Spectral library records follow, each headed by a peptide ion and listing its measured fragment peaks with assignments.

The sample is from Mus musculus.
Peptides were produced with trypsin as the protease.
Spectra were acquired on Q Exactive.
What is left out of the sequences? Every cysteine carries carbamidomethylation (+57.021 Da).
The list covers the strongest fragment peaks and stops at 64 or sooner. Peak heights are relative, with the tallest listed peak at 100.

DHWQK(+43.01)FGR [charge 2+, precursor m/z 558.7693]
<pre>
(110.071,14) <immonium H>,
(120.081,4) <immonium F>,
(127.086,3),
(129.102,13),
(130.086,3),
(136.075,1),
(142.122,3),
(147.112,3),
(165.076,1),
(166.060,4),
(175.118,7) <y1>,
(180.076,2),
(187.144,7),
(208.071,3),
(215.113,1) <y2-NH3>,
(225.098,20) <a2>,
(232.139,4) <y2>,
(235.082,13) <b2-H2O>,
(236.066,15),
(251.175,6),
(253.092,100) <b2>,
(289.186,1),
(292.102,2),
(294.180,1),
(296.150,4) <int. HW-CO>,
(305.644,5),
(317.174,8),
(324.145,2) <int. HW>,
(370.705,2),
(379.208,10) <y3>,
(421.161,2) <b3-H2O>,
(439.172,20) <b3>,
(484.745,2),
(492.741,2) <y7-NH3++>,
(501.257,2) <y7++>,
(507.303,11),
(510.742,2),
(519.746,2),
(533.280,4) <y4-NH3>,
(550.309,6) <y4>,
(567.228,2) <b4>,
(583.841,1),
(587.324,6),
(600.320,1),
(617.350,4),
(618.333,5),
(635.362,27),
(644.313,4),
(660.355,1),
(661.340,11) <y5-NH3>,
(678.366,19) <y5>,
(699.452,2),
(804.417,2),
(821.439,72),
(847.420,37) <y6-NH3>,
(864.445,36) <y6>,
(958.497,27),
(1055.515,20),
(1069.618,2),
(1073.525,29),
(1081.492,8),
(1084.504,1),
(1092.946,1),
(1099.514,4)
</pre>
Confidence: highly likely, 90%

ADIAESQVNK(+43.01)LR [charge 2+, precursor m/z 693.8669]
<pre>
(117.186,4),
(129.102,5),
(134.524,3),
(156.015,3),
(157.133,10) <int. IA-CO>,
(159.076,6) <a2>,
(175.118,22) <y1>,
(185.128,12) <int. IA>,
(187.071,10) <b2>,
(201.087,14) <int. AE>,
(201.123,5),
(214.989,4),
(215.138,22),
(243.133,32),
(261.155,10),
(270.107,3) <int. AES-H2O>,
(272.160,5) <a3>,
(282.144,4) <b3-H2O>,
(288.118,4) <int. AES>,
(288.202,14) <y2>,
(300.154,72) <b3>,
(305.645,5),
(314.169,4) <int. IAE>,
(327.129,6),
(328.150,3),
(342.167,4),
(371.191,15) <b4>,
(383.190,4),
(387.150,10),
(428.264,4),
(429.197,3) <int. DIAE>,
(459.304,5) <y3>,
(500.233,11) <b5>,
(542.311,5),
(556.320,5) <y4-NH3>,
(573.345,31) <y4>,
(629.408,4),
(638.687,4),
(655.387,4) <y5-NH3>,
(672.413,42) <y5>,
(676.427,4),
(704.309,3),
(753.405,4),
(757.466,14),
(783.449,5) <y6-NH3>,
(800.470,25) <y6>,
(844.502,30),
(870.479,19) <y7-NH3>,
(887.422,4),
(887.505,100) <y7>,
(921.706,4),
(930.441,8),
(942.559,38),
(968.534,7),
(973.539,30),
(981.511,5),
(985.567,32),
(999.523,21) <y8-NH3>,
(1016.543,56) <y8>,
(1044.574,37),
(1070.555,19) <y9-NH3>,
(1087.578,50) <y9>,
(1143.635,6),
(1321.621,5)
</pre>
Confidence: highly likely, 90%